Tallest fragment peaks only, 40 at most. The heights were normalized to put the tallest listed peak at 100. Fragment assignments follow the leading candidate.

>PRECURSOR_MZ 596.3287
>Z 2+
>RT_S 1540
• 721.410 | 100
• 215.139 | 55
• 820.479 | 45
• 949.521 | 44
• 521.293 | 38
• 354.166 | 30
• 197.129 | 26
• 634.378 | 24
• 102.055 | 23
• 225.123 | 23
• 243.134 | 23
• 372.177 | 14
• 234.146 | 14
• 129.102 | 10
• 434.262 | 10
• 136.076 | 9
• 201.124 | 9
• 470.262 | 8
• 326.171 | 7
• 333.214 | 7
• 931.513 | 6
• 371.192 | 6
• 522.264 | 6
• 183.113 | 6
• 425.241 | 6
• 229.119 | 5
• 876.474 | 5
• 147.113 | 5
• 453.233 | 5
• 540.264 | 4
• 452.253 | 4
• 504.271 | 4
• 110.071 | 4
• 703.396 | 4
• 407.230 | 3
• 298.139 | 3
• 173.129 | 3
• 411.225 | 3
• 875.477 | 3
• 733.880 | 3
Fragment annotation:
mz,ion
102.06,a1
129.10,y1-H2O
147.11,y1
173.13,internal SI-CO
183.11,internal SI-H2O
201.12,internal SI
215.14,a2
225.12,b2-H2O
229.12,internal EV
234.15,y2
243.13,b2
333.21,y3
354.17,b3-H2O
372.18,b3
434.26,y4
453.23,b4-H2O
504.27,y5-NH3
521.29,y5
540.26,b5-H2O
634.38,y6
703.40,y7-H2O
721.41,y7
820.48,y8
931.51,y9-H2O
949.52,y9
Best match: ELEVSISTVSK
Probability correct: 0.99
Other candidates: -
Formula: C51H90N12O20 | Precursor error: +2.9 ppm | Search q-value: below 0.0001 | Protein match: Transcriptional regulator, LacI family (Celly_0843, F0RCY8) | Location: 13-23 | Taxon: Cellulophaga lytica | Order not fixed by the main ion series: E1-L2

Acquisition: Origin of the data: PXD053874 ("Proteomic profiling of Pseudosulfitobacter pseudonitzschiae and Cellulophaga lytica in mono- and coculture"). Species in the dataset: Cellulophaga lytica and Pseudosulfitobacter pseudonitzschiae. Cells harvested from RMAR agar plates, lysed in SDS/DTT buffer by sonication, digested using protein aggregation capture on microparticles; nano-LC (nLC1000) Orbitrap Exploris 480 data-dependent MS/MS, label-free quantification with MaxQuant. Digested with trypsin. Instrument used: Orbitrap Exploris 480. Fragmentation used: HCD.